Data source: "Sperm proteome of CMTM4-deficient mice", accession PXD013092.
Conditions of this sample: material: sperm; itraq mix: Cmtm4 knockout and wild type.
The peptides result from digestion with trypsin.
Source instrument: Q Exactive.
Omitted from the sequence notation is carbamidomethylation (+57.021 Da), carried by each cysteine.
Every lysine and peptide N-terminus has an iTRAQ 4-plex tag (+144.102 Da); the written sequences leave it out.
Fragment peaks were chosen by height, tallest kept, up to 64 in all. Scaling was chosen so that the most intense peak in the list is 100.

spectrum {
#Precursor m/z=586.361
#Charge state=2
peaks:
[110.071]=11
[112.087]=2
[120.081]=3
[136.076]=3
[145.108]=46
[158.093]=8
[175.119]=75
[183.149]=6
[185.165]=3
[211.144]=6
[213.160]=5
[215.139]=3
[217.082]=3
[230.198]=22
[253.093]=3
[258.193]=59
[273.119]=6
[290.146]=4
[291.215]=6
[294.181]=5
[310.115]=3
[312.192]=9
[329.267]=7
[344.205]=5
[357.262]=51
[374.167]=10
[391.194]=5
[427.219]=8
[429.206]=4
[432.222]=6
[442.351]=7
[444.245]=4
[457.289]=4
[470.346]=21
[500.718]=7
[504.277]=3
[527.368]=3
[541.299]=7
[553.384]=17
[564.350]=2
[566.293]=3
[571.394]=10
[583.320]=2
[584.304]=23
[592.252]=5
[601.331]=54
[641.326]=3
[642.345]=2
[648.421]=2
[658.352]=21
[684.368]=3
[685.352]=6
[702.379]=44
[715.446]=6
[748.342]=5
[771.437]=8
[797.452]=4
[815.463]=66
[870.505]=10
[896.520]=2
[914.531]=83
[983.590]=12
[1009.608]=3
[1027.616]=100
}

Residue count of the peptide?
Peptide length = 9 residues.

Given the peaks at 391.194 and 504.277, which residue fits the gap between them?
Gap 113.083: leucine or isoleucine (L/I), residue mass 113.084.

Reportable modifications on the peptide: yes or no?
No modifications to list.

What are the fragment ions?
mz,ion
112.087,immonium R-NH3
145.108,intact tag
158.093,y1-NH3
175.119,y1
183.149,int. PL-CO
185.165,int. VI-CO
211.144,int. PL
213.160,int. VI
215.139,int. IT
217.082,int. TD
230.198,a1
258.193,b1
273.119,y2-NH3
290.146,y2
294.181,int. ITP-H2O
312.192,int. ITP
329.267,a2
357.262,b2
374.167,y3-NH3
391.194,y3
427.219,int. PLTD
442.351,a3
470.346,b3
504.277,y4
553.384,b4-H2O
571.394,b4
583.320,y5-H2O
584.304,y5-NH3
601.331,y5
684.368,y6-H2O
685.352,y6-NH3
702.379,y6
797.452,y7-H2O
815.463,y7
896.520,y8-H2O
914.531,y8

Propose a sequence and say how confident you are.
1. LVITPLTDR [0.99]